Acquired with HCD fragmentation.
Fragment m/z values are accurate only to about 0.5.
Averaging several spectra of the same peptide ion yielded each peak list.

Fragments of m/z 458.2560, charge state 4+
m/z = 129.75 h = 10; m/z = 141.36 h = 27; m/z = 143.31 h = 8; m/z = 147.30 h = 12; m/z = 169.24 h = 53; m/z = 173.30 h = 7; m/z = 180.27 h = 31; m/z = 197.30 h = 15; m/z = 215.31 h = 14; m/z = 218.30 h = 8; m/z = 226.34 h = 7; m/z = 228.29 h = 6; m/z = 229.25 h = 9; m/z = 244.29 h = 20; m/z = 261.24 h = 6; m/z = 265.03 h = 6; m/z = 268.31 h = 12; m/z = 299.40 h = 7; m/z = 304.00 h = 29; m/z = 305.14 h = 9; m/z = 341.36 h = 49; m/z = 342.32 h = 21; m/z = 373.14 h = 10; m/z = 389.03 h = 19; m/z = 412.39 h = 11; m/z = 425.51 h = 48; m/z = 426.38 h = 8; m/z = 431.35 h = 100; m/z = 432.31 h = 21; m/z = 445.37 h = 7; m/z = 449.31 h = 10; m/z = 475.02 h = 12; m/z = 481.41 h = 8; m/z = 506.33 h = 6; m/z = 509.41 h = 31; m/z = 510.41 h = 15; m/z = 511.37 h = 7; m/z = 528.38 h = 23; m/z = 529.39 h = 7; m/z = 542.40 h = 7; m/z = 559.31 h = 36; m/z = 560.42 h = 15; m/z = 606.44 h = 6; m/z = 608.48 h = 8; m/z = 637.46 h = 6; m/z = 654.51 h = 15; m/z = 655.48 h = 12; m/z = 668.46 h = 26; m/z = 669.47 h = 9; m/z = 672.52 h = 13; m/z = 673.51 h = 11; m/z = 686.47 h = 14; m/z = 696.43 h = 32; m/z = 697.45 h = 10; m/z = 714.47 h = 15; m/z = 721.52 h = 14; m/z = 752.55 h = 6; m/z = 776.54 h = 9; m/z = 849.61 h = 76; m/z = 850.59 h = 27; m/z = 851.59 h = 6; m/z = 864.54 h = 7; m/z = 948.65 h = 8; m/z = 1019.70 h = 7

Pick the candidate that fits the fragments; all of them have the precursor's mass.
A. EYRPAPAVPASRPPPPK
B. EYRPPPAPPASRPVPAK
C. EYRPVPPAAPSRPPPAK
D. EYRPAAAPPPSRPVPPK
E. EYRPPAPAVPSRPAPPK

E = EYRPPAPAVPSRPAPPK. Matched b and y ion counts: 14 for A, 8 for B, 10 for C, 8 for D and 17 for E.

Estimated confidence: 0.99
Fragment assignments:
147.30 y1+
244.29 y2+
341.36 y3+
412.39 y4+
509.41 y5+
752.55 y7+
849.61 y8+
425.51 y8++
948.65 y9+
475.02 y9++
1019.70 y10+
559.31 y11++
373.14 y11+++
449.31 b3+
714.47 b6+
226.34 y2-H2O+
431.35 b3-H2O+
528.38 b4-H2O+
696.43 b6-H2O+
864.54 b8-H2O+
686.47 a6+
850.59 y8+ 13C